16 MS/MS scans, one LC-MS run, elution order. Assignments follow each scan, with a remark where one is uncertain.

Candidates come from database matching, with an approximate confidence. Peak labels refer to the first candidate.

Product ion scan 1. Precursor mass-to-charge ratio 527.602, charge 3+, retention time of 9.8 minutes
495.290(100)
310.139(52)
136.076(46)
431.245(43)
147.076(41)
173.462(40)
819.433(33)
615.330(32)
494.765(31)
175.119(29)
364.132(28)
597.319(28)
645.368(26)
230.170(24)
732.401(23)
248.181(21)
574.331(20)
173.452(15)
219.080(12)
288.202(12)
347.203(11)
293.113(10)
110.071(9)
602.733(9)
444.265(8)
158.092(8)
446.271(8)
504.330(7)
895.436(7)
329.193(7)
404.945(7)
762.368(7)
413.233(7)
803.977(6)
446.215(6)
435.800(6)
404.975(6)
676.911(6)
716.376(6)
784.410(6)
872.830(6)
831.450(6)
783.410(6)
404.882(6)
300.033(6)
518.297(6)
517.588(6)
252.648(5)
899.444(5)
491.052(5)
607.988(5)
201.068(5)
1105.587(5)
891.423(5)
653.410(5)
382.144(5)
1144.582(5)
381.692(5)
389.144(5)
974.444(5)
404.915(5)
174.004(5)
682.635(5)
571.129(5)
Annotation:
y1-NH3 158.092
y1 175.119
whole tag 230.170
y3-H2O 329.193
y3 347.203
b3-H2O 413.233
b3 431.245
y4 446.271
y5 574.331
b5-H2O 597.319
b5 615.330
y6 645.368
y7 732.401
b6 762.368
y8 819.433
Hits:
1. [+229.1629]-GGSPSM[+15.9949]SSAQVATR (firm)
Elemental formula: C60[13C]4H110N19[15N]O24S | Backbone bonds with an ion: 9 of 13 | Protein match: Coiled-coil domain-containing protein 116 (CCDC116, Q8IYX3)

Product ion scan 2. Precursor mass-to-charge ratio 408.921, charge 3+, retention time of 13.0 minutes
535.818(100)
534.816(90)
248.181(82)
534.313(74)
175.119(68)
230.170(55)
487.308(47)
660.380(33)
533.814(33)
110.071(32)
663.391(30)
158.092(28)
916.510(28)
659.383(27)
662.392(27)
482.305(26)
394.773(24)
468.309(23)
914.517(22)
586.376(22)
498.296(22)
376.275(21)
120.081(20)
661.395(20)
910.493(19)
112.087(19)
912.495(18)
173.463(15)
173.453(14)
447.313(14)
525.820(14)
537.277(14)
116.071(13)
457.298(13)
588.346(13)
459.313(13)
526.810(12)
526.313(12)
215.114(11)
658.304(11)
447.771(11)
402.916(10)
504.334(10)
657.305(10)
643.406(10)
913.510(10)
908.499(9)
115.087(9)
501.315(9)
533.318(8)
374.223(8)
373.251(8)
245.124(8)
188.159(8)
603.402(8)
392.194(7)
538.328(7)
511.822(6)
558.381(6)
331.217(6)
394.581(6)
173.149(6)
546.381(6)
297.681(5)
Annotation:
imm R-NH3 112.087
imm F 120.081
y1-NH3 158.092
y1 175.119
whole tag 230.170
y2-NH3 245.124
b1 331.217
b3++ 373.251
y3-NH3 392.194
precursor-H2O+++ 402.916
y6++ 447.771
b5++ 482.305
b6++ 525.820
y5 537.277
Hits:
1. [+229.1629]-TK[+229.1629]GAFSR (firm)
Elemental formula: C49[13C]8H95N13[15N]2O14 | Backbone bonds with an ion: 5 of 6 | Protein match: 2,4-dienoyl-CoA reductase [(3E)-enoyl-CoA-producing], mitochondrial (DECR1, Q16698)

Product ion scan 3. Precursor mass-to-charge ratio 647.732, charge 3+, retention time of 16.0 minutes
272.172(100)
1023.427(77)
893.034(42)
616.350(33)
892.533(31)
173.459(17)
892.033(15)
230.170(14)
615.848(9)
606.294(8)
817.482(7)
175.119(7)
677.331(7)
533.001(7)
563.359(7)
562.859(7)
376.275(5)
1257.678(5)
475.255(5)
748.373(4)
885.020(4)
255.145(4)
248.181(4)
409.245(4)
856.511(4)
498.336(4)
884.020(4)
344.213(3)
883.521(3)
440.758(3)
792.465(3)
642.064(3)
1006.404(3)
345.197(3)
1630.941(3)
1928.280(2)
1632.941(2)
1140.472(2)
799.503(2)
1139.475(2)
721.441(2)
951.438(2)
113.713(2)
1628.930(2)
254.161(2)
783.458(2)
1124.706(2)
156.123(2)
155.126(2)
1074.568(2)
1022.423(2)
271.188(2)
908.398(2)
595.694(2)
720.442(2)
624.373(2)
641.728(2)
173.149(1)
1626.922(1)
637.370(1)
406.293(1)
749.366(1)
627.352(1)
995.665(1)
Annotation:
whole tag 230.170
b1 345.197
y1 376.275
b3++ 409.245
y4++ 498.336
y7+++ 533.001
y5++ 562.859
y5++ isotope 563.359
precursor-H2O+++ 641.728
precursor-H2O+++ isotope 642.064
b7++ 783.458
b3 817.482
y4 995.665
y5 1124.706
Hits:
1. [+229.1629]-DK[+229.1629]DEYVK[+229.1629]K[+229.1629] (good)
Elemental formula: C77[13C]16H153N15[15N]4O24 | Backbone bonds with an ion: 4 of 7 | Protein match: Sperm-associated antigen 6 (SPAG6, O75602)
Likely interfering peptide: [+229.1629]-NMMAAC[+57.0215]DPR, charge 2, m/z 647.80; its peaks: y1 175.119, y2 272.172, b2 475.255, b3 606.294, b4 677.331, b5 748.373, b6 908.398, b7 1023.427

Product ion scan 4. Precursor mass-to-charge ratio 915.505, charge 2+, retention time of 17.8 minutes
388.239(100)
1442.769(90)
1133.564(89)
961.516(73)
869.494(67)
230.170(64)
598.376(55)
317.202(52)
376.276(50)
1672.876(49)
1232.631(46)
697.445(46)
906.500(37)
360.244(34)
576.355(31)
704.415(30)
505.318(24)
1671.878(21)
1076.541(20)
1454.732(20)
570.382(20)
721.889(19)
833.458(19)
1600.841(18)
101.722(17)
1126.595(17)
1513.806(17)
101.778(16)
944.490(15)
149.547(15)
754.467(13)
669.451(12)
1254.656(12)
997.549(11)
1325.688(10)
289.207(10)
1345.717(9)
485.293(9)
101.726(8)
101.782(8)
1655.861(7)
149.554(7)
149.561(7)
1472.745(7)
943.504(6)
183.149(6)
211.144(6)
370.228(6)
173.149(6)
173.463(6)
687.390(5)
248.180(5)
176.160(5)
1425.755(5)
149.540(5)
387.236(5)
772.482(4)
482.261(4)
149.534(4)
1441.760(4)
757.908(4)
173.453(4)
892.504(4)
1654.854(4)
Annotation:
int. PI-CO 183.149
int. PI 211.144
whole tag 230.170
a1 289.207
b1 317.202
a2 360.244
b2-H2O 370.228
y1 376.276
b2 388.239
int. PIVGD 482.261
b3 485.293
y2 505.318
a4 570.382
y3 576.355
b4 598.376
a5 669.451
y4-NH3 687.390
b5 697.445
y4 704.415
y11++ 721.889
b6 754.467
y5 833.458
b7 869.494
precursor-H2O++ 906.500
y6-H2O 943.504
y6-NH3 944.490
y6 961.516
b8 997.549
y7 1076.541
b9 1126.595
y8 1133.564
y9 1232.631
b10 1254.656
b11 1325.688
y10 1345.717
y11-NH3 1425.755
y11 1442.769
b12 1454.732
y12 1513.806
Hits:
1. [+229.1629]-SAPIVGDQEQAEK[+229.1629] (firm)
Elemental formula: C73[13C]8H134N18[15N]2O27 | Backbone bonds with an ion: 12 of 12 | Protein match: A-kinase anchor protein 3 (AKAP3, O75969)

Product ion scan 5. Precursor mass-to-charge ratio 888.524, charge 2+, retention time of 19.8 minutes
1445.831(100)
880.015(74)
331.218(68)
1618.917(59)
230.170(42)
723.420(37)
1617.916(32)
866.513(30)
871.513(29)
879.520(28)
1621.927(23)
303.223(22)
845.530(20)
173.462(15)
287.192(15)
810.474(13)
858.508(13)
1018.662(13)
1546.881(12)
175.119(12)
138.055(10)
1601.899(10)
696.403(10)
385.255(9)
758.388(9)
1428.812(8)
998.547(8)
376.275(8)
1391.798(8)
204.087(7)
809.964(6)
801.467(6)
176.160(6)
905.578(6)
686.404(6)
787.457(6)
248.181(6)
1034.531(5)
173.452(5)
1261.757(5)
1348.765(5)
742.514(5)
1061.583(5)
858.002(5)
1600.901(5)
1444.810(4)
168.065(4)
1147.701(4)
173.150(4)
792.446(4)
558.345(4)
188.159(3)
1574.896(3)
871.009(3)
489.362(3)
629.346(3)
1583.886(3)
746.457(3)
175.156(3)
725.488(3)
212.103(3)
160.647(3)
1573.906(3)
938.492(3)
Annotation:
y1 175.119
whole tag 230.170
a1 303.223
b1 331.218
y3 385.255
b4 629.346
b8++ 696.403
y10++ 723.420
y4-NH3 725.488
y4 742.514
b5 758.388
b10++ 801.467
precursor-H2O++ 879.520
precursor-NH3++ 880.015
y5 905.578
y6 1018.662
b7 1034.531
y7 1147.701
y8 1261.757
y9 1348.765
b8 1391.798
y10-NH3 1428.812
y10 1445.831
Hits:
1. [+229.1629]-TPSNELYK[+229.1629]PLR (firm)
Elemental formula: C75[13C]8H136N18[15N]2O22 | Backbone bonds with an ion: 9 of 10 | Protein match: Programmed cell death 6-interacting protein (PDCD6IP, Q8WUM4)

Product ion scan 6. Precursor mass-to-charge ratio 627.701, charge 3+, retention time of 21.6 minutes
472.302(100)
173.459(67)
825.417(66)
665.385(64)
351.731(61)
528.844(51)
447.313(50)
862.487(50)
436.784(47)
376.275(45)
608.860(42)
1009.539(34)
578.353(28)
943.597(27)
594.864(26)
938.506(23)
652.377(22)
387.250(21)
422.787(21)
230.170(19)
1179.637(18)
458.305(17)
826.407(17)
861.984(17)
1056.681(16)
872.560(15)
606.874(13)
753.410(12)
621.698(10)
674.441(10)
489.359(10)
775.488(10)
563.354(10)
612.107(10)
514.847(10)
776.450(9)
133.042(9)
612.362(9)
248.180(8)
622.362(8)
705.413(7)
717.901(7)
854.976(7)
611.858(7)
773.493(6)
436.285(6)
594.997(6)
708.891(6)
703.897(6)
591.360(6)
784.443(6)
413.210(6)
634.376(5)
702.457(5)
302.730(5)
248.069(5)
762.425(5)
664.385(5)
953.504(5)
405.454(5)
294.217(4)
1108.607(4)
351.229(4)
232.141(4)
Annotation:
imm C(cam) 133.042
whole tag 230.170
int. C[+57.0215]S 248.069
b1++ 294.217
b2++ 351.731
y1 376.275
b3++ 387.250
y5++ 413.210
b4++ 436.784
y2 447.313
b5++ 472.302
b6++ 528.844
y3 578.353
b7++ 608.860
precursor-H2O+++ 621.698
b8++ 652.377
y4 665.385
b2 702.457
b9-H2O++ 708.891
b9++ 717.901
b10++ 753.410
b3 773.493
y5 825.417
b4 872.560
y6 938.506
b5 943.597
y7 1009.539
b6 1056.681
y8 1108.607
y9 1179.637
Hits:
1. [+229.1629]-K[+229.1629]DAVALC[+57.0215]SMAK[+229.1629] (firm)
Elemental formula: C73[13C]12H148N17[15N]3O22S2 | Backbone bonds with an ion: 10 of 10 | Protein match: Isobutyryl-CoA dehydrogenase, mitochondrial (ACAD8, Q9UKU7)

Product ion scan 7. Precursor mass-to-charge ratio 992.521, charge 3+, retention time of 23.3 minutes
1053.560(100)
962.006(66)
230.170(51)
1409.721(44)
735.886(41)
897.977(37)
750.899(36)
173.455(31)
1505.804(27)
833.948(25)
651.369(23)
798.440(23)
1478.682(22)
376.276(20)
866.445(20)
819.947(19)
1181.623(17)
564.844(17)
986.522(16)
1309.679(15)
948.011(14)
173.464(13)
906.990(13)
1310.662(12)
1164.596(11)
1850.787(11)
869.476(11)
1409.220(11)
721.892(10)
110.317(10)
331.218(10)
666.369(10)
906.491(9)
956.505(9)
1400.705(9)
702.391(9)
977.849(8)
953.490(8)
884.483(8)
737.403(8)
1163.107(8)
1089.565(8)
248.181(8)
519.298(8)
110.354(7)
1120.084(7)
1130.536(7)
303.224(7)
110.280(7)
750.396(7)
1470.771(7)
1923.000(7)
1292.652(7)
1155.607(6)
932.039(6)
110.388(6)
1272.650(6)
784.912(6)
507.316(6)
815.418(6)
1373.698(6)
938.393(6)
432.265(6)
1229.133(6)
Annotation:
whole tag 230.170
a1 303.224
b1 331.218
y1 376.276
b2 432.265
y2 507.316
b3 519.298
y4 651.369
b4 666.369
b9++ 735.886
b5 737.403
y5 798.440
b11++ 833.948
b6 866.445
y6 869.476
b12++ 897.977
y13++ 932.039
y7 956.505
b13++ 962.006
precursor-H2O+++ 986.522
y8 1053.560
b16++ 1089.565
y16++ 1120.084
y17++ 1155.607
b17++ 1163.107
y9-NH3 1164.596
y9 1181.623
y18++ 1229.133
y19++ 1272.650
y10-NH3 1292.652
y10 1309.679
b9 1470.771
y12 1505.804
b13 1923.000
Hits:
1. [+229.1629]-TTSFAESC[+57.0215]K[+229.1629]PVQQPSAFGSMK[+229.1629] (firm)
Elemental formula: C122[13C]12H214N29[15N]3O39S2 | Backbone bonds with an ion: 17 of 20 | Protein match: Glycogen synthase kinase-3 beta (GSK3B, P49841)

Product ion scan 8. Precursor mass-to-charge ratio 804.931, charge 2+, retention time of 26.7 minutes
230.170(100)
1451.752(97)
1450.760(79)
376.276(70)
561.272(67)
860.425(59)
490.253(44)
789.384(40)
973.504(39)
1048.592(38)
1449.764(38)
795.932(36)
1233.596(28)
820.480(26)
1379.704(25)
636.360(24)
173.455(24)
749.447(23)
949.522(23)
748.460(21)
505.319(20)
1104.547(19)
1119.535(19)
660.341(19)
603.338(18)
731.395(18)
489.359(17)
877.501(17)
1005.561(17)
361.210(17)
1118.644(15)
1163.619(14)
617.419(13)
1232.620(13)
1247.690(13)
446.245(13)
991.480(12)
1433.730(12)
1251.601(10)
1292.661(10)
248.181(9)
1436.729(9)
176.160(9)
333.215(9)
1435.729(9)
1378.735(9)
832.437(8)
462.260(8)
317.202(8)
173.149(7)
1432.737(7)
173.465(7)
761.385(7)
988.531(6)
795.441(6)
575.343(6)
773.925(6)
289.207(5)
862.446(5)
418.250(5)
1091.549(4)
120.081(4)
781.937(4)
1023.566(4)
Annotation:
whole tag 230.170
a1 289.207
b1 317.202
y1 376.276
a2 418.250
b2 446.245
y2 505.319
b3 561.272
y3 636.360
b4 660.341
y4 749.447
a5 761.385
b5 789.384
precursor-H2O++ 795.932
y5 820.480
b6 860.425
y6 949.522
b7 973.504
y7 1048.592
b8 1104.547
y8 1163.619
b9 1233.596
y9 1292.661
Hits:
1. [+229.1629]-SEDVEALMEK[+229.1629] (firm)
Elemental formula: C63[13C]8H119N13[15N]2O24S | Backbone bonds with an ion: 9 of 9 | Protein match: Dynein axonemal heavy chain 6 (DNAH6, Q9C0G6)
Likely interfering peptide: [+229.1629]-MELQEMQLK[+229.1629], charge 2, m/z 804.45; its peaks: y2 489.359, b2 490.253, b3 603.338, y3 617.419, b4 731.395, y4 748.460, y5 877.501, b6 991.480, y6 1005.561, y7 1118.644, b7 1119.535, b8 1232.620, y8 1247.690

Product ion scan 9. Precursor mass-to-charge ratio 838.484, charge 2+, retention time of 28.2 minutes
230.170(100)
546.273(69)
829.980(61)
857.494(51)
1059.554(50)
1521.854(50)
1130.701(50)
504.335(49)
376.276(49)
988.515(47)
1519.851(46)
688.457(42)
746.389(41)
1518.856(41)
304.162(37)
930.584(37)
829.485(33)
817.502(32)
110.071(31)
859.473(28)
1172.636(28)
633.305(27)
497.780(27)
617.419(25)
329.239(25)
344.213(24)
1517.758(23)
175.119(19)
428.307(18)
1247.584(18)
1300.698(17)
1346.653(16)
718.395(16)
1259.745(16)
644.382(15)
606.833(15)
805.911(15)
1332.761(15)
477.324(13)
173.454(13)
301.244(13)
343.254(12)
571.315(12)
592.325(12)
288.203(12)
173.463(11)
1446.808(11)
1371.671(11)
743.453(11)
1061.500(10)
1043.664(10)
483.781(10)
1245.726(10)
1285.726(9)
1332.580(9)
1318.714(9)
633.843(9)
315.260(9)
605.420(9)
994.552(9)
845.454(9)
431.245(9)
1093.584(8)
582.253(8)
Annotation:
whole tag 230.170
b1 344.213
y1 376.276
b2 431.245
y2 504.335
b3 546.273
y3 617.419
b4 633.305
y4 688.457
a5 718.395
b5 746.389
y5 817.502
precursor-H2O++ 829.485
precursor-NH3++ 829.980
b6 859.473
y6 930.584
b7 988.515
y7 1043.664
b8 1059.554
y8 1130.701
b9 1172.636
y9 1245.726
b10 1300.698
y10 1332.761
Hits:
1. [+229.1629]-NSDSILEAIQK[+229.1629] (firm)
Elemental formula: C67[13C]8H128N16[15N]2O24 | Backbone bonds with an ion: 10 of 10 | Protein match: NADH dehydrogenase [ubiquinone] flavoprotein 2, mitochondrial (NDUFV2, P19404)
Likely interfering peptide: [+229.1629]-VVWC[+57.0215]AVGEQELR, charge 2, m/z 837.94; its peaks: y1 175.119, y2 288.203, b2 428.307, b5 845.454, y9 1061.500, y10 1247.584, y11 1346.653

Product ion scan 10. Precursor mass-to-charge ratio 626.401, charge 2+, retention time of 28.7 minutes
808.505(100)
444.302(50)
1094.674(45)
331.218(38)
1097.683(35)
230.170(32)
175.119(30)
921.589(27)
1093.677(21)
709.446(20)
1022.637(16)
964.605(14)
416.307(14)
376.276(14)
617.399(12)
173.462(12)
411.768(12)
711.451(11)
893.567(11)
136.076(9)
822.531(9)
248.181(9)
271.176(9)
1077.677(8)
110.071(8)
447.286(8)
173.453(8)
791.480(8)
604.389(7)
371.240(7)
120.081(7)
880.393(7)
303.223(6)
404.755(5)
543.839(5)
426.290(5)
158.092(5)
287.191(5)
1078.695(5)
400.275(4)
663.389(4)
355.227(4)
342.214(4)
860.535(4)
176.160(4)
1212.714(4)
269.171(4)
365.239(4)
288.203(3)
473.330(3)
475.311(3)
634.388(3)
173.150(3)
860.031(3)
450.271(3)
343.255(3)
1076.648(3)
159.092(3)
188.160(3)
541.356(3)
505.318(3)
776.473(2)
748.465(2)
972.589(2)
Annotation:
y1-NH3 158.092
y1 175.119
whole tag 230.170
y2-NH3 271.176
y2 288.203
a1 303.223
b1 331.218
y3-NH3 342.214
y8++ 404.755
a2 416.307
b2-H2O 426.290
b2 444.302
int. PPALA 450.271
b3 541.356
precursor-H2O++ 617.399
b5 709.446
y7 711.451
y8-NH3 791.480
y8 808.505
b6 822.531
b7 893.567
y9 921.589
b8 964.605
Hits:
1. [+229.1629]-TLPPALAALR (firm)
Elemental formula: C55[13C]4H103N14[15N]O14 | Backbone bonds with an ion: 8 of 9 | Protein match: Geranylgeranyl transferase type-2 subunit alpha (RABGGTA, Q92696)

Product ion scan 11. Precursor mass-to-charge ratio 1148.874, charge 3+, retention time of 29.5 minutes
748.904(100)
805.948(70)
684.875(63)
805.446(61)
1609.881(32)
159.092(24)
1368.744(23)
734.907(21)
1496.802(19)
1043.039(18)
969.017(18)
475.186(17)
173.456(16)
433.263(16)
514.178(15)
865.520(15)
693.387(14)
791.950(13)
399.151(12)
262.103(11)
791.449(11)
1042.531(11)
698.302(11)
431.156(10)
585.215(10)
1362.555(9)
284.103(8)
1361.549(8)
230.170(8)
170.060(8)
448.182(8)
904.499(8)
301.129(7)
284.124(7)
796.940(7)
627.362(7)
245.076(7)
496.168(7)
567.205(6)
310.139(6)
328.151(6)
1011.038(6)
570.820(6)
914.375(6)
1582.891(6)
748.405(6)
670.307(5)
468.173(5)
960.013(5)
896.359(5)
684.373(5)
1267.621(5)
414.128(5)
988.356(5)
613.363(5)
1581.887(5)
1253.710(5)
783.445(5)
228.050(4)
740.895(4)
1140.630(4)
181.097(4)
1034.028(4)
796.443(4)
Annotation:
imm W 159.092
whole tag 230.170
y2-NH3 245.076
y2 262.103
int. PGE 284.124
int. WN 301.129
int. PTE-H2O 310.139
int. PTE 328.151
int. PGED 399.151
y3-NH3 431.156
b3++ 433.263
y3 448.182
int. PTEM[+15.9949] 475.186
int. PGEDD 514.178
b6++ 570.820
int. PGEDDA 585.215
b7++ 627.362
b8++ 684.875
b9++ 748.904
b10-H2O++ 796.443
b10-H2O++ isotope 796.940
b10++ 805.446
b10++ isotope 805.948
b3 865.520
b12++ 904.499
b13-H2O++ 960.013
b13++ 969.017
b14-NH3++ 1034.028
b14++ 1042.531
b14++ isotope 1043.039
b6 1140.630
b7 1253.710
y12 1361.549
y12 isotope 1362.555
b8 1368.744
b9 1496.802
a10 1581.887
a10 isotope 1582.891
b10 1609.881
Hits:
1. [+229.1629]-YK[+229.1629]DSTSLDQLPTEM[+15.9949]PGEDDALSEWNE (good)
Elemental formula: C142[13C]8H228N32[15N]2O56S | Backbone bonds with an ion: 11 of 25 | Protein match: Sperm acrosome membrane-associated protein 1 (SPACA1, Q9HBV2)

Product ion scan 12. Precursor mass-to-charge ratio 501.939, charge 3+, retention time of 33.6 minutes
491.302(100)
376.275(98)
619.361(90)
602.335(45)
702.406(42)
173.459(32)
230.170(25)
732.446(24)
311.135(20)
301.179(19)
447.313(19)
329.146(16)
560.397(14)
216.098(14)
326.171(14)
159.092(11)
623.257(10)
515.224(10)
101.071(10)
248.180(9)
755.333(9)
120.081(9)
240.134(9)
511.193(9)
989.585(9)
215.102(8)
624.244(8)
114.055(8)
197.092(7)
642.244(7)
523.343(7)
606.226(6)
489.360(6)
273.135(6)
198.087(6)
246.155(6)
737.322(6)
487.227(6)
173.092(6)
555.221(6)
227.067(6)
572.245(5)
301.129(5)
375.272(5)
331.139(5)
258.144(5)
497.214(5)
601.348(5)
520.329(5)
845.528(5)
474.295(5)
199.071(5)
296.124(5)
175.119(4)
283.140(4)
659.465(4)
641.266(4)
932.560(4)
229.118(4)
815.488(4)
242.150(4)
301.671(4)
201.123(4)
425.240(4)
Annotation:
imm Q 101.071
b1 114.055
imm W 159.092
b2-H2O 197.092
int. TN-H2O 198.087
int. SL 201.123
b2 215.102
int. TN 216.098
whole tag 230.170
int. GSL-H2O 240.134
int. LQ 242.150
y2++ 246.155
int. GSL 258.144
int. NW-CO 273.135
int. NW 301.129
y3-H2O++ 301.179
y3-NH3++ 301.671
b3-H2O 311.135
b3 329.146
int. WGS 331.139
y1 376.275
a4 487.227
y2 491.302
b4-H2O 497.214
b4 515.224
b5-NH3 555.221
b5 572.245
y3-H2O 601.348
y3-NH3 602.335
y3 619.361
b6-H2O 641.266
y4 732.446
b7-NH3 755.333
y5 845.528
y6 932.560
y7 989.585
Hits:
1. [+42.0106]-ATNWGSLLQDK[+229.1629] (firm)
Elemental formula: C64[13C]4H107N16[15N]O21 | Backbone bonds with an ion: 10 of 10 | Protein match: Glutathione synthetase (GSS, P48637)

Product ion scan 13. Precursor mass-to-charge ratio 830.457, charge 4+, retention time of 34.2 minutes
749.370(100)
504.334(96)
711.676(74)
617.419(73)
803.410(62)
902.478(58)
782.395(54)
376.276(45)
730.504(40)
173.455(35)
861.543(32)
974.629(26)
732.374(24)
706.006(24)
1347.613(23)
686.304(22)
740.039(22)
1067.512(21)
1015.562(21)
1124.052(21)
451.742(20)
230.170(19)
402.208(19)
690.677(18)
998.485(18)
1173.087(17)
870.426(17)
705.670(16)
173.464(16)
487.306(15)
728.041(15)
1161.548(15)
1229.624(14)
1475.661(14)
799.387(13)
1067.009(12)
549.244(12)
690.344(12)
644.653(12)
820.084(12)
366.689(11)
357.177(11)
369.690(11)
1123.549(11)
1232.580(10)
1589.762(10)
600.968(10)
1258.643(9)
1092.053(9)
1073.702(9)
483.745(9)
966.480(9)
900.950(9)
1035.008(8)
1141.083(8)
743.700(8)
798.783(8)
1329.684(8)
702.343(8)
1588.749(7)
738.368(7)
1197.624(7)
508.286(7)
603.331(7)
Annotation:
whole tag 230.170
b4++ 369.690
y1 376.276
b6++ 483.745
y2-NH3 487.306
y2 504.334
b11+++ 600.968
y3 617.419
b12+++ 644.653
b14+++ 711.676
y4 730.504
b4 738.368
b15+++ 749.370
b16+++ 782.395
b17+++ 820.084
y5 861.543
b11++ 900.950
b6 966.480
y6 974.629
b14++ 1067.009
b14++ isotope 1067.512
y7 1073.702
b15++ 1123.549
b15++ isotope 1124.052
b16++ 1173.087
b17++ 1229.624
Hits:
1. [+229.1629]-ENQHLDSQK[+229.1629]M[+15.9949]DMSNIVLMLIQK[+229.1629] (fair)
2. [+229.1629]-ENQHLDSQK[+229.1629]MDM[+15.9949]SNIVLMLIQK[+229.1629] (speculative)
The doubt is over which residue is modified.
Protein match: A-kinase anchor protein 4 (AKAP4, Q5JQC9)

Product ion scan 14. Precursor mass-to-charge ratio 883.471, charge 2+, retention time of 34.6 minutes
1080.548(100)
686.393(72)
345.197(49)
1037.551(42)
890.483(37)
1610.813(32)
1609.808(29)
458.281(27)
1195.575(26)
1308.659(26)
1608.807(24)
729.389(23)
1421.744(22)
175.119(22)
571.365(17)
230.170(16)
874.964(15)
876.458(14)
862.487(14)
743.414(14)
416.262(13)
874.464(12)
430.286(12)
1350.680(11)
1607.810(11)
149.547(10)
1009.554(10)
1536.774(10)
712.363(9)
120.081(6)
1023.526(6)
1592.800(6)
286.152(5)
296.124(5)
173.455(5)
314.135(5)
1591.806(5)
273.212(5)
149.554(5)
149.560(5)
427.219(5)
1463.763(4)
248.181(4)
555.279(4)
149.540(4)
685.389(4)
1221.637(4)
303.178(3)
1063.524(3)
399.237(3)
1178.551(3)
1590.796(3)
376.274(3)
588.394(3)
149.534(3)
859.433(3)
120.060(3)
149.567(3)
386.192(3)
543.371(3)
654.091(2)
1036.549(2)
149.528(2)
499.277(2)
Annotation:
imm F 120.081
y1 175.119
whole tag 230.170
y2-NH3 286.152
int. PSE-H2O 296.124
y2 303.178
int. PSE 314.135
b1 345.197
y3-NH3 399.237
y3 416.262
int. PSEL 427.219
a2 430.286
b2 458.281
a3 543.371
int. PSELQ 555.279
b3 571.365
b4 686.393
y6-NH3 712.363
y6 729.389
b5 743.414
y7-NH3 859.433
a6 862.487
precursor-H2O++ 874.464
precursor-NH3++ 874.964
y7 876.458
b6 890.483
a7 1009.554
y8 1023.526
b7 1037.551
y9-NH3 1063.524
y9 1080.548
y10-NH3 1178.551
y10 1195.575
b9 1221.637
y11 1308.659
b10 1350.680
y12 1421.744
b11 1463.763
Hits:
1. [+229.1629]-DILDGFFPSELQR (firm)
Elemental formula: C78[13C]4H125N18[15N]O24 | Backbone bonds with an ion: 11 of 12 | Protein match: UBX domain-containing protein 11 (UBXN11, Q5T124)

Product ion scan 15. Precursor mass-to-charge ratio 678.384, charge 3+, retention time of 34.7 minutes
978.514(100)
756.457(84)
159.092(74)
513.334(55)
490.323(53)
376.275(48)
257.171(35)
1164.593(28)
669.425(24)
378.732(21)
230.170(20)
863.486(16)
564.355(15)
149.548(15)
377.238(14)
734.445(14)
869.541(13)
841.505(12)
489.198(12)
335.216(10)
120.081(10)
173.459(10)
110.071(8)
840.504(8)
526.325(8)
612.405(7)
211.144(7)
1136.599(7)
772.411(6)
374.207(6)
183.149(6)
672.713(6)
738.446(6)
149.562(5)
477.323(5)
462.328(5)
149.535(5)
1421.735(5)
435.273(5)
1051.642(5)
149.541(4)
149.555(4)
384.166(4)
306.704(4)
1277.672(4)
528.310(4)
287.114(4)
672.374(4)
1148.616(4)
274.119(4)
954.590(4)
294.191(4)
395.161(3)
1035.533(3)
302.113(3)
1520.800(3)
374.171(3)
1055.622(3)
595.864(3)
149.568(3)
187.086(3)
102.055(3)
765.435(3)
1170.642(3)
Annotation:
imm E 102.055
imm H 110.071
imm F 120.081
imm W 159.092
int. IP-CO 183.149
int. IP 211.144
whole tag 230.170
y2++ 257.171
int. DW-CO 274.119
int. DW 302.113
y3++ 306.704
y4++ 335.216
int. PFE 374.171
y1 376.275
b1 377.238
y5++ 378.732
y6++ 435.273
a2 462.328
int. PFED 489.198
b2 490.323
y2 513.334
y7++ 528.310
y3 612.405
y4 669.425
precursor-H2O+++ 672.374
precursor-H2O+++ isotope 672.713
b4 734.445
y5-H2O 738.446
y5 756.457
y11++ 772.411
b5 863.486
y6 869.541
b6 978.514
y7 1055.622
a7 1136.599
b7 1164.593
y8 1170.642
b8 1277.672
b10 1421.735
b11 1520.800
Hits:
1. [+229.1629]-FIPFEDWISGVHK[+229.1629] (good)
Elemental formula: C93[13C]8H147N19[15N]2O23 | Backbone bonds with an ion: 11 of 12 | Protein match: Cation channel sperm-associated auxiliary subunit beta (CATSPERB, Q9H7T0)

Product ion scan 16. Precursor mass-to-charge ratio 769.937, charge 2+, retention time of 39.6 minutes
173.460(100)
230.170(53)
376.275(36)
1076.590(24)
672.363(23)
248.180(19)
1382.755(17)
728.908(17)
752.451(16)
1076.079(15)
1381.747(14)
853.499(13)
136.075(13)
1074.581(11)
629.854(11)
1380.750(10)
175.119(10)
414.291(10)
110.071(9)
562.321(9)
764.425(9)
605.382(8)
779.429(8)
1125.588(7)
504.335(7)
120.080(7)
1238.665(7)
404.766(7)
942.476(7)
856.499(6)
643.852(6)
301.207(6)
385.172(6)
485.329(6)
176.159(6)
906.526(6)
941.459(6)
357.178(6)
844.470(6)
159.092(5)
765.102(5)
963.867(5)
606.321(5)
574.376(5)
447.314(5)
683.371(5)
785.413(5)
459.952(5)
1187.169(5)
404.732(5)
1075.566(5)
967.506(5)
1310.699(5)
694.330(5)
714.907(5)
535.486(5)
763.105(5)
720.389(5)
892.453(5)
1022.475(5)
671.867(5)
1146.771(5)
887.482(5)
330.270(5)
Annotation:
imm F 120.080
whole tag 230.170
b1 301.207
y1 376.275
b2 414.291
b3 485.329
y3 683.371
b6 856.499
y5 941.459
y7 1125.588
y8 1238.665
Hits:
1. [+229.1629]-ALAIEEFC[+57.0215]K[+229.1629] (good)
Elemental formula: C64[13C]8H117N13[15N]2O19S | Backbone bonds with an ion: 6 of 8 | Protein match: Palmitoyl-protein thioesterase ABHD10, mitochondrial (ABHD10, Q9NUJ1)

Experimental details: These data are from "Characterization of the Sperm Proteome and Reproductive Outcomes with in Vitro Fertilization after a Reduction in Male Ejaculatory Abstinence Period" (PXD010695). Sample from Homo sapiens. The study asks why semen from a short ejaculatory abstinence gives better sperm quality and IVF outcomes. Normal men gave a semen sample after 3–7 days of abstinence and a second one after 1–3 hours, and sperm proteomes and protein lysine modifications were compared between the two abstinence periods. Sample details: material: sperm from semen; clinical group: normal. Proteins were digested with trypsin. The measurements used Orbitrap Fusion as the mass spectrometer and HCD for fragmentation.